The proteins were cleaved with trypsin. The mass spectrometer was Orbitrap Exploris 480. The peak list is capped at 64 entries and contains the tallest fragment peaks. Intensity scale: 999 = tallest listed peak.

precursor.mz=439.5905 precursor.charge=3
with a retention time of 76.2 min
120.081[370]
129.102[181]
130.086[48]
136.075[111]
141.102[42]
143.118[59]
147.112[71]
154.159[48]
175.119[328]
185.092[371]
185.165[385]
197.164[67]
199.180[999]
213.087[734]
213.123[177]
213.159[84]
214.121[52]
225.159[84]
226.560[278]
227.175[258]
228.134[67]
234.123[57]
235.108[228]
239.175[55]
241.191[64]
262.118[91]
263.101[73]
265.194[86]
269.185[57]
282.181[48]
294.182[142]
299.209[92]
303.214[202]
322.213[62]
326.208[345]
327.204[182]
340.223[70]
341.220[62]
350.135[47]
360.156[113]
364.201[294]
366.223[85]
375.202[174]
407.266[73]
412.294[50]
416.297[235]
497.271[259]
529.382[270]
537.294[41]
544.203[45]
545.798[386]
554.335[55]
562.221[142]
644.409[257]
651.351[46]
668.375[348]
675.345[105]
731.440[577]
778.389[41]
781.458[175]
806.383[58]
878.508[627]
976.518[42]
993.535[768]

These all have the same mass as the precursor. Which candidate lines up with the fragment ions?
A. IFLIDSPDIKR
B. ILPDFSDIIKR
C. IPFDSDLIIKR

B; ILPDFSDIIKR.

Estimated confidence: 0.99
Explained peaks:
  120.08 immonium F
  175.12 y1
  185.09 int(PD-CO)
  199.18 a2
  213.09 int(PD)
  227.18 b2
  235.11 int(FS)
  263.10 int(DF)
  265.19 y4 2+
  303.21 y2
  350.14 int(DFS)
  360.16 int(PDF)
  364.20 y9 3+
  366.22 y6 2+
  416.30 y3
  497.27 y8 2+
  529.38 y4
  545.80 y9 2+
  644.41 y5
  731.44 y6
  878.51 y7
  993.54 y8